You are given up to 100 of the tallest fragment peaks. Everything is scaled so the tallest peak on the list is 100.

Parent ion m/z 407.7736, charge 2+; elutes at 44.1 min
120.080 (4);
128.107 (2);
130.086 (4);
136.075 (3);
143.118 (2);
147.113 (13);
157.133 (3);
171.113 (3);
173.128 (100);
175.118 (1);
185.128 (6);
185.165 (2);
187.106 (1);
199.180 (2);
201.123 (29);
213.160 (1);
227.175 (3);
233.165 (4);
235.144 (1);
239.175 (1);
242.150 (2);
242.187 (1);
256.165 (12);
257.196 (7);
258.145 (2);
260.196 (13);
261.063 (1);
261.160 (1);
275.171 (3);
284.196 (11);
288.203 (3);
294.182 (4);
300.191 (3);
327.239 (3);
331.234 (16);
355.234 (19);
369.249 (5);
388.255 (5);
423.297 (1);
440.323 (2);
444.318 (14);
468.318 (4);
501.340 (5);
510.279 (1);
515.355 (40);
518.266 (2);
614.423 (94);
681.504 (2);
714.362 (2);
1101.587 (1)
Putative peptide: SLVAIALK
Assignment confidence: near certain
Formula: C38H71N9O10; Bonds covered: 6 of 7; From protein: Protein S100-A12 (S100A12, P80511); Specificity: one end was not made by the enzyme
Fragment assignments: 130.086: y1-NH3 | 143.118: internal VA-CO | 147.113: y1 | 157.133: internal AI-CO | 171.113: internal VA | 173.128: a2 | 185.128: internal AI | 185.165: internal LV-CO | 201.123: b2 | 213.160: internal LV | 242.187: y2-H2O | 256.165: internal AIA | 260.196: y2 | 284.196: internal LVA | 300.191: b3 | 331.234: y3 | 355.234: internal VAIA | 369.249: internal AIAL | 444.318: y4 | 515.355: y5 | 614.423: y6

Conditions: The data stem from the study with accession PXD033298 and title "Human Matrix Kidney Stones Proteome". The sample was sourced from Homo sapiens. The digest was prepared with trypsin. The instrument was Orbitrap Fusion.